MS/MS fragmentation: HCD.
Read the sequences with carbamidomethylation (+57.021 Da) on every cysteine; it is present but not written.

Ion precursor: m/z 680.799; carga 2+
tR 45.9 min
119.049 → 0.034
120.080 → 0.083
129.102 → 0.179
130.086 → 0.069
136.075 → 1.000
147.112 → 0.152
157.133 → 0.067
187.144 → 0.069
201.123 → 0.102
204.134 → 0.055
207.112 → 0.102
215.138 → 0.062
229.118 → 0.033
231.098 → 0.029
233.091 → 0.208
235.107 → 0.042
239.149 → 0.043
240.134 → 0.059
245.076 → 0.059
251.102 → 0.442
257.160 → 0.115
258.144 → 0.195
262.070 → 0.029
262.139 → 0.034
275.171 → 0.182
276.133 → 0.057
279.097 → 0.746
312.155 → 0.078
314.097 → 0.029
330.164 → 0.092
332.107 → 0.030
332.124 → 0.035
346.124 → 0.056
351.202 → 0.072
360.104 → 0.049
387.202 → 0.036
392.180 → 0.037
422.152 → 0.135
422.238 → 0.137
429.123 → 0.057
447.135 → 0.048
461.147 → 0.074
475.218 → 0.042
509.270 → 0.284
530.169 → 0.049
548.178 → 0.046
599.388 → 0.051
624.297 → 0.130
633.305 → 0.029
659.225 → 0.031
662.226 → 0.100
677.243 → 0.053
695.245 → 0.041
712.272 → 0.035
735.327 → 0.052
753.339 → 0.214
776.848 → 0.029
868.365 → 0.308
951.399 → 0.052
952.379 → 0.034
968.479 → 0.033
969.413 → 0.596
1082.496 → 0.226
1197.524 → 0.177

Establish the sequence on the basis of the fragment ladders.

Since the precursor at m/z 680.799 has charge 2+, its neutral mass is 1359.583 Da.

y ions, from the C-terminus, starting at water plus a proton (19.018):
y1 147.112: +128.094 = K
y2 275.171: +128.059 = Q
y3 422.238: +147.067 = F
y4 509.270: +87.032 = S
y5 624.297: +115.027 = D
y6 753.339: +129.042 = E
y7 868.365: +115.026 = D
y8 969.413: +101.048 = T
y9 1082.496: +113.083 = L/I
y10 1197.524: +115.028 = D
End of the y ladder to MH+: 163.07 = Y

Here is the b series, read from the N-terminus and starting from a proton (1.007):
b2 279.097: +278.090 = maybe D + Y, or F + M, or M + M(+15.99); order not shown
b3 392.180: +113.083 = L/I

Match: YDITDEDSFQK, calculated mass 1359.583 Da. The mass differences alone cannot distinguish L from I.

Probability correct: 99%
Peak assignments: {"y1": 147.112, "y2": 275.171, "y3": 422.238, "y4": 509.270, "y5": 624.297, "y6": 753.339, "y7": 868.365, "y8": 969.413, "y9": 1082.496, "y10": 1197.524, "b2": 279.097, "b3": 392.180, "y1-18": 129.102, "y1-17": 130.086, "y2-18": 257.160, "y2-17": 258.144, "y6-18": 735.327, "y8-18": 951.399, "y8-17": 952.379, "b4-18": 475.218, "a2": 251.102, "internal IT-28": 187.144, "internal DI-28": 201.123, "internal SF-28": 207.112, "internal IT": 215.138, "internal DI": 229.118, "internal SF": 235.107, "internal DE": 245.076, "internal FQ": 276.133, "internal DIT-18": 312.155, "internal EDS-18": 314.097, "internal DIT": 330.164, "internal EDS": 332.107, "internal TDE": 346.124, "internal DED": 360.104, "internal DEDS": 447.135, "internal TDED": 461.147, "Imm-F": 120.080, "Imm-Y": 136.075}